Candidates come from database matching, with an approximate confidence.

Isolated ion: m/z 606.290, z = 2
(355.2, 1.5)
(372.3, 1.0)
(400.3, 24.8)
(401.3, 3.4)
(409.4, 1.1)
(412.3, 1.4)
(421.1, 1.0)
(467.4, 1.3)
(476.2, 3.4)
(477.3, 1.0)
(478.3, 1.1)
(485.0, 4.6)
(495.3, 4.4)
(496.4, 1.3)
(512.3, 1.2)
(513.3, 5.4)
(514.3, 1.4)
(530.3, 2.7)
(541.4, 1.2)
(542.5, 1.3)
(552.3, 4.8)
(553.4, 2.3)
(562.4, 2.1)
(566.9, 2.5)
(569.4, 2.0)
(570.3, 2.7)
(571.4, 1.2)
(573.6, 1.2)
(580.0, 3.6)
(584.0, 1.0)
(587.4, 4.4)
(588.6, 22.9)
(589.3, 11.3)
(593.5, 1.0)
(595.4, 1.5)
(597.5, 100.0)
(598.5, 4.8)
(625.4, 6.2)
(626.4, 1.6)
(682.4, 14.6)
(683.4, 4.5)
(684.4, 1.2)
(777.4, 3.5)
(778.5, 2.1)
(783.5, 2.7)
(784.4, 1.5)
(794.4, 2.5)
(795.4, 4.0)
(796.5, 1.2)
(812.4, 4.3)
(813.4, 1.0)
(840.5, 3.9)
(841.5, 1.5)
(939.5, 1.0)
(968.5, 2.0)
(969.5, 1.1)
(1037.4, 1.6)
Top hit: QDQGTGPQPQR
Match probability: 99%
Alternatives: none in contention
Calculated monoisotopic mass: 1210.5691 Da
Explained intensity: 67%
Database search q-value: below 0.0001
Neutral mass: 1210.565 Da
Residues whose order the peaks leave open: Q1-D2, P7-Q8, P9-R11
Assigned peaks: 400.3 -> y3, 625.4 -> y5, 682.4 -> y6, 783.5 -> y7, 840.5 -> y8, 485.0 -> y9^2+, 530.3 -> b5, 587.4 -> b6, 812.4 -> b8, 513.3 -> b5-17, 569.4 -> b6-18, 570.3 -> b6-17, 794.4 -> b8-18, 795.4 -> b8-17, 597.5 -> parent-18^2+, 514.3 -> b5-17 isotope, 571.4 -> b6-17 isotope, 626.4 -> y5 isotope, 683.4 -> y6 isotope, 784.4 -> y7 isotope, 796.5 -> b8-17 isotope, 813.4 -> b8 isotope, 841.5 -> y8 isotope

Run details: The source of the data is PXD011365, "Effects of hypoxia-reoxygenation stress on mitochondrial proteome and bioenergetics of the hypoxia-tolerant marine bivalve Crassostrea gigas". Sample from Magallana gigas. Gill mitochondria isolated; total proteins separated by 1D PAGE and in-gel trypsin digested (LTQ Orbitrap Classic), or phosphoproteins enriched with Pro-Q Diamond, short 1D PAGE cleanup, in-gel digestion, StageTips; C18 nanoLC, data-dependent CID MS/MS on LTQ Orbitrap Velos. Recorded for this sample: material: gill mitochondria; extract: phosphoprotein-enriched mitochondrial proteins. Protein digestion was performed with trypsin. Fragment m/z values are accurate only to about 0.5.